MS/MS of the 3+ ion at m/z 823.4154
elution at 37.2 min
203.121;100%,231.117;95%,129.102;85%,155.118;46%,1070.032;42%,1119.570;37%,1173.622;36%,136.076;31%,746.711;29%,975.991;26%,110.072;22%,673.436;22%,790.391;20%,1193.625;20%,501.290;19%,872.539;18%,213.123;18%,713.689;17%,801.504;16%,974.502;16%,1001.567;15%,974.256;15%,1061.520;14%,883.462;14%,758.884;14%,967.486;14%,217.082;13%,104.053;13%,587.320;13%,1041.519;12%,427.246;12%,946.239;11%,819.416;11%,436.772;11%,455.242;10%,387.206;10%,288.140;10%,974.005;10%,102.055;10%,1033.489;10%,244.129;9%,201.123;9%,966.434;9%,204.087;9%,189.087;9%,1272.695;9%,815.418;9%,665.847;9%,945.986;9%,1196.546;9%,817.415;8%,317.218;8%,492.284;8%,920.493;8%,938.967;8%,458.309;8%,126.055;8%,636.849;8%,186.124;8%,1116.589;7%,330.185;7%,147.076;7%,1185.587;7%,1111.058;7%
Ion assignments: 458.309: y4, 673.436: y6, 801.504: y7, 872.539: y8, 436.772: y8 2+, 1001.567: y9, 501.290: y9 2+, 1116.589: y10, 1173.622: y11, 587.320: y11 2+, 1272.695: y12, 636.849: y12 2+, 819.416: y15 2+, 883.462: y16 2+, 975.991: y18 2+, 1041.519: y19 2+, 1070.032: y20 2+, 713.689: y20 3+, 1119.570: y21 2+, 746.711: y21 3+, 790.391: y22 3+, 231.117: b2, 330.185: b3, 387.206: b4, 1033.489: b10, 1196.546: b11, 492.284: y9-H2O 2+, 938.967: y17-NH3 2+, 967.486: y18-NH3 2+, 1061.520: y20-NH3 2+, 1111.058: y21-NH3 2+, 203.121: a2, 817.415: precursor-H2O 3+, 244.129: KD internal, 288.140: MVG internal, 102.055: imm E, 104.053: imm M, 136.076: imm Y
Top hit: VMVGMGQKDSYVGDEAQSKRGIL
Certainty: 0.99
Mods: none
Elemental formula: C104H174N30O35S2
Bond coverage: 16 of 22
Neutral mass: 2467.224 Da
Order taken from the database: G6-Q7, D9-S10, S18-K19, R20-L23

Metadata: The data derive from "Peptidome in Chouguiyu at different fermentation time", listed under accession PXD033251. This one is from Siniperca chuatsi. The analysis was done without digesting the sample with a protease. How were the spectra acquired? On Q Exactive HF, using HCD.